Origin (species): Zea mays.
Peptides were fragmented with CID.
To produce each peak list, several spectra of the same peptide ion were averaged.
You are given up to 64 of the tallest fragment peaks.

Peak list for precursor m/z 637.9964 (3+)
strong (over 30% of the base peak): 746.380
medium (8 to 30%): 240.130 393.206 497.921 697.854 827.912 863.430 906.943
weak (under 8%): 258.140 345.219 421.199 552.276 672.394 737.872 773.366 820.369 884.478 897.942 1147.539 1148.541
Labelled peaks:
y3 345.219
y6 672.394
y8 884.478
y12++ 697.854
y13++ 746.380
y14++ 827.912
y14+++ 552.276
y15++ 863.430
y16++ 906.943
b3 258.140
b4 421.199
y13-NH3++ 737.872
y16-H2O++ 897.942
b3-H2O 240.130
a4 393.206
Proposed sequence: VSAYPPC[Carbamidomethyl]PRPDLVDGLR [very high, 99%]
Mods: carbamidomethylation on C7
Explained intensity: 87%
Cleavages seen: 8 of 16
Residues whose order the peaks leave open: P6-R9, P10-D11, L12-D14, G15-R17